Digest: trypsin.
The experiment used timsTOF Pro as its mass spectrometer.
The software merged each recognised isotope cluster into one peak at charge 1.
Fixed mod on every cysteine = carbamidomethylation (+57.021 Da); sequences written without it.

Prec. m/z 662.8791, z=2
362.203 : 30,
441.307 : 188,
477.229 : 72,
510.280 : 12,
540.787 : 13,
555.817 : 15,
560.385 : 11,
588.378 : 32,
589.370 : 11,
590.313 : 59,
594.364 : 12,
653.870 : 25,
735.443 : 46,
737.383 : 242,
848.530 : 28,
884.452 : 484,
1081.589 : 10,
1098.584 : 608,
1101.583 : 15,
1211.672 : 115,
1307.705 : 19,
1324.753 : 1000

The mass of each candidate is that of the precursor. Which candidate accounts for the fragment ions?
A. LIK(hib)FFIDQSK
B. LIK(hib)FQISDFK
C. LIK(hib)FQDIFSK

Pick A, LIK(hib)FFIDQSK. Matches among the b and y ions: 11 for A, 6 for B and 6 for C.

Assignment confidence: 90%
Identified fragments: 1324.753 [precursor] | 1098.584 [y(8)] | 884.452 [y(7)] | 737.383 [y(6)] | 441.307 [b(3)] | 1211.672 [y(9)] | 477.229 [y(4)] | 590.313 [y(5)] | 735.443 [b(5)] | 588.378 [b(4)] | 362.203 [y(3)] | 848.530 [b(6)] | 653.870 [precursor-18^2] | 540.787 [y(8)-18^2] | 560.385 [a(4)]